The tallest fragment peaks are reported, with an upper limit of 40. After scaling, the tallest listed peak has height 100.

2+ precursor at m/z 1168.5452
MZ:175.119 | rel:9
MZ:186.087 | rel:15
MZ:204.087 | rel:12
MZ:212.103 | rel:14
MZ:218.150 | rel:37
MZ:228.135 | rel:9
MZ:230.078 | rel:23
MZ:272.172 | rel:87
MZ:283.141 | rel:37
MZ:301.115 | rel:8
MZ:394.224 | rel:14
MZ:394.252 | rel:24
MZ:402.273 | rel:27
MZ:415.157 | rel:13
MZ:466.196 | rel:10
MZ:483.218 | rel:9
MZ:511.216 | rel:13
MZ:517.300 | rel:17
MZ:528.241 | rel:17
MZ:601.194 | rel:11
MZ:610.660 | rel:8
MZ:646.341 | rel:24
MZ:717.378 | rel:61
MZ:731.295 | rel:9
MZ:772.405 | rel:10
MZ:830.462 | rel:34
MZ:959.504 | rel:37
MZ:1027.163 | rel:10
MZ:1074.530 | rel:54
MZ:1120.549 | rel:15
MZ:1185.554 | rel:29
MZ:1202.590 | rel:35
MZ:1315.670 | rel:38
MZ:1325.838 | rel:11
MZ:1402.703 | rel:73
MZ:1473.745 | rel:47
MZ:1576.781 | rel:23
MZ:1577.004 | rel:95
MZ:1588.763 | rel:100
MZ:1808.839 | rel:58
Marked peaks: 218.15 [y2] | 402.27 [y4] | 517.30 [y5] | 646.34 [y6] | 717.38 [y7] | 830.46 [y8] | 959.50 [y9] | 1074.53 [y10] | 1202.59 [y11] | 1315.67 [y12] | 1402.70 [y13] | 1473.75 [y14] | 1588.76 [y15] | 1808.84 [y17] | 228.14 [b2] | 528.24 [b5] | 1185.55 [y11-NH3] | 511.22 [b5-NH3] | 731.30 [b7-NH3] | 186.09 [NA internal] | 230.08 [ND internal] | 301.12 [DNA internal] | 415.16 [NDNA internal]
Putative peptide: LNDNAGYDASLQDELAEDAIAK 0.99
Modified residues: none | Chemical formula: C98H154N26O40 | Matched intensity: 66% | Backbone bonds with an ion: 15 of 21 | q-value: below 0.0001 | Source protein: Striatin, putative (A0A3Q0KRZ7) | Position in protein: 231-252 | Taxon: Schistosoma mansoni | Observed mass: 2335.076 Da

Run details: The sample was sourced from Schistosoma mansoni. Sample details: material: esophageal fragment; time: adult, 45 days after mouse infection. The protease here was trypsin.